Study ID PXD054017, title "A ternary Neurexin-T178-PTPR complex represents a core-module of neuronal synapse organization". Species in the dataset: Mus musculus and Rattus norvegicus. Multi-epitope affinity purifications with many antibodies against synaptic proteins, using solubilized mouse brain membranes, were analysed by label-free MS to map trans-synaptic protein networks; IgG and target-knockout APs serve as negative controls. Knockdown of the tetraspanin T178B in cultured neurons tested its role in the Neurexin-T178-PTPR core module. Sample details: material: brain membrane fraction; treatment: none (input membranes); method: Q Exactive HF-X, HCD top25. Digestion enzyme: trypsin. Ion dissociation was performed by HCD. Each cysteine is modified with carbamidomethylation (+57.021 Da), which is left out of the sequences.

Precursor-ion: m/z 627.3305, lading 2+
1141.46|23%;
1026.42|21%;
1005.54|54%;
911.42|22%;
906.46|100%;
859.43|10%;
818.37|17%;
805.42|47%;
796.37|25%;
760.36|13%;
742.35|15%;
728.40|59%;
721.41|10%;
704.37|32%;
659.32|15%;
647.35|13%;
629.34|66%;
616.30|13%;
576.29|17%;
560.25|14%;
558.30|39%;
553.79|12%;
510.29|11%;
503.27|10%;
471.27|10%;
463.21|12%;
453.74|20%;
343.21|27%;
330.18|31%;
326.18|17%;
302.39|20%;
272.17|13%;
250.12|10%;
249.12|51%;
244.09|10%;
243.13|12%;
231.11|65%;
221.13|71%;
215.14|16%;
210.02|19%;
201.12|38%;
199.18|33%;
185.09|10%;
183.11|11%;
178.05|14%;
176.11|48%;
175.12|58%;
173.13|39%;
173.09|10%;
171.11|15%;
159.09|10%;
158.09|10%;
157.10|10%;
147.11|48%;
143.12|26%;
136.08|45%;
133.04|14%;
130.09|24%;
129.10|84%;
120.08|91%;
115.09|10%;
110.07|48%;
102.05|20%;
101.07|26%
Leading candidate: FTVTTGHYTVK (0.99)
Modifications: none
Elemental formula: C58H88N14O17
Error: +1.0 ppm
Annotated peaks: imm(H) = 110.07, imm(F) = 120.08, y(1)-H2O = 129.10, y(1)-NH3 = 130.09, imm(Y) = 136.08, y(1) = 147.11, int(TV-CO) = 173.13, int(TV-H2O) = 183.11, int(TV) = 201.12, a(2) = 221.13, b(2)-H2O = 231.11, b(2) = 249.12, b(3)-H2O = 330.18, y(8) 2+ = 453.74, y(9) 2+ = 503.27, y(4) = 510.29, y(10) 2+ = 553.79, y(5)-H2O = 629.34, y(5) = 647.35, y(6) = 704.37, y(7) = 805.42, y(8) = 906.46, y(9) = 1005.54
Probable second peptide in the scan: IDDDGYLCQR, 2+, precursor 627.77. Ions: y(1) = 175.12, y(3) = 463.21, y(4) = 576.29, y(6) = 796.37, y(8) = 1026.42, y(9) = 1141.46